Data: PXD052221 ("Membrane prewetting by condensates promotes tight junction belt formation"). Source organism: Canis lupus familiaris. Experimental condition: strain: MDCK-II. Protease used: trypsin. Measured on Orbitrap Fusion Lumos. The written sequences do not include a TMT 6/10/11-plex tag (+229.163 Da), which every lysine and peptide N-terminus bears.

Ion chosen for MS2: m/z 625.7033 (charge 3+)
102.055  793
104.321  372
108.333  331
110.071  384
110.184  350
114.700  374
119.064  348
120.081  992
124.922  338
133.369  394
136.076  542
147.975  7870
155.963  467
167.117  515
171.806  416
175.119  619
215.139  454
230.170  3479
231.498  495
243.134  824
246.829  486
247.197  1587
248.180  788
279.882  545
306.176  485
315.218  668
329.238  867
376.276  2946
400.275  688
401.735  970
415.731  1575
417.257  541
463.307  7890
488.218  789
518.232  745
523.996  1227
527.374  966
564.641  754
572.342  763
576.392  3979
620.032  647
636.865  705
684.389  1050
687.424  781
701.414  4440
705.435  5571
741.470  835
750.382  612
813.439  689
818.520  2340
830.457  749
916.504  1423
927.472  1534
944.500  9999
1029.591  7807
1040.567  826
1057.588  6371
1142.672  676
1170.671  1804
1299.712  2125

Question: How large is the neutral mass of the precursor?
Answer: 1874.088 Da, calculated as (m/z − 1.00728) × 3.

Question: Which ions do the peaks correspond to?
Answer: y(1) +K (376.276) | y(2) +S (463.307) | y(3) +I (576.392) | y(4) +E (705.435) | y(5) +L (818.520) | b(4) (701.414) | b(5) +E (830.457) | b(5)^2+ (415.731) | b(6) +N (944.500) | b(7) +L (1057.588) | b(8) +L (1170.671) | b(9) +E (1299.712) | y(4)-H2O (687.424) | b(4)-NH3 (684.389) | b(6)-NH3 (927.472) | b(7)-NH3 (1040.567) | a(6) (916.504) | a(7) (1029.591) | a(8) (1142.672) | parent-NH3^3+ (620.032) | internal LE-CO (215.139) | internal LE (243.134) | Imm-E (102.055) | tag ion (230.170)

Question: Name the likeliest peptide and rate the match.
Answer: {"RLSDENLLEISK": "confident, 99%"}

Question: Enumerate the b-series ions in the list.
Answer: b4, b5, b6, b7, b8 and b9.

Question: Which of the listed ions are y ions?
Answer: y1, y2, y3, y4 and y5.